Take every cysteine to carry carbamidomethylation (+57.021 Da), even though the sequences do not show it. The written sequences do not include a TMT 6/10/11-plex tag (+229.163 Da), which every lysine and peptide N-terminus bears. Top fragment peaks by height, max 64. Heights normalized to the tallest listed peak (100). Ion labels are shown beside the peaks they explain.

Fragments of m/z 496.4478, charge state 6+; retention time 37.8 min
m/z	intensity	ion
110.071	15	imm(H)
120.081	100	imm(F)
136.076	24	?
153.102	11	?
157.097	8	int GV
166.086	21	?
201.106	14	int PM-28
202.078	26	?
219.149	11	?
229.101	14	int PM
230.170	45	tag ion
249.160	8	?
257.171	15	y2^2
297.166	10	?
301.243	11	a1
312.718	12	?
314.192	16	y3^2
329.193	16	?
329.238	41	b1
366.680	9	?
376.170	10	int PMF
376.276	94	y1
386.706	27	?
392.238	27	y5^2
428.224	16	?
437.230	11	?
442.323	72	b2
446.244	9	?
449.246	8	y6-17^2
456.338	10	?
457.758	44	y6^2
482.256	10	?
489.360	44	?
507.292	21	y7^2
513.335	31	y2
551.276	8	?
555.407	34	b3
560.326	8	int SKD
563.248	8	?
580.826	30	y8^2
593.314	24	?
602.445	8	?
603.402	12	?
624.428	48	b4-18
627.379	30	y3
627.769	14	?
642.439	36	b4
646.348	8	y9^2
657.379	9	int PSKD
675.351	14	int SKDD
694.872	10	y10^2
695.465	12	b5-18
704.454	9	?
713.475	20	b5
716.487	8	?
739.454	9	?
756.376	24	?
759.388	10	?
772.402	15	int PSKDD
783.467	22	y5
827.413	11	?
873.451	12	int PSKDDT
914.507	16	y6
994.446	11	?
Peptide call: VILSAPSKDDTPMFVMGVNHK - near certain
Modified residues: only the fixed ones
Chemical formula: C125[13C]12H224N29[15N]3O36S2
Calculated monoisotopic mass: 2972.6436 Da
Precursor mass error: -0.2 ppm
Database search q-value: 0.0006
Observed mass: 2972.643 Da
Residues the ladder does not order: P6-T11, G17-V18

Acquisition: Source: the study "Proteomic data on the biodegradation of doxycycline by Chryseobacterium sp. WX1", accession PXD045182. Taxon: Chryseobacterium sp. P567. Experimental condition: strain: WX1; material: cells; time: 24 h; medium: doxycycline degradation medium. Digestion enzyme: trypsin. MS/MS on Orbitrap Exploris 480, fragmentation by HCD.